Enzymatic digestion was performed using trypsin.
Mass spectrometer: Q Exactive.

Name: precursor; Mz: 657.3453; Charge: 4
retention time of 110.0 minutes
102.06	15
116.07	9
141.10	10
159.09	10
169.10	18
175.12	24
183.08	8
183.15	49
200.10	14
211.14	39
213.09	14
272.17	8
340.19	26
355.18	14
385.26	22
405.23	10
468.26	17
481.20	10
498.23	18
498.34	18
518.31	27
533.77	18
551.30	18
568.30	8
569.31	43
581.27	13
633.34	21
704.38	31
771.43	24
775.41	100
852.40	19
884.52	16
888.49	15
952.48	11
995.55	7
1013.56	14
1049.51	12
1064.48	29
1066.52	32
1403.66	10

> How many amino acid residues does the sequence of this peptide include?
24 residues long.

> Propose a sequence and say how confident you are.
AQCLAHDLPDPLEPLEIDGTLLPR, confident, 99%

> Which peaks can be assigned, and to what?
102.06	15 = imm(E)
116.07	9 = ?
141.10	10 = ?
159.09	10 = ?
169.10	18 = ?
175.12	24 = y1
183.08	8 = b2-17
183.15	49 = ?
200.10	14 = b2
211.14	39 = ?
213.09	14 = ?
272.17	8 = y2
340.19	26 = internal PLE
355.18	14 = ?
385.26	22 = y3
405.23	10 = ?
468.26	17 = ?
481.20	10 = ?
498.23	18 = ?
498.34	18 = y4
518.31	27 = ?
533.77	18 = ?
551.30	18 = ?
568.30	8 = internal PLEID
569.31	43 = ?
581.27	13 = b11^2
633.34	21 = ?
704.38	31 = ?
771.43	24 = y7
775.41	100 = ?
852.40	19 = b8
884.52	16 = y8
888.49	15 = ?
952.48	11 = ?
995.55	7 = y9-18
1013.56	14 = y9
1049.51	12 = ?
1064.48	29 = b10
1066.52	32 = ?
1403.66	10 = b13

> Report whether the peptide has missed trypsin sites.
No missed cleavages.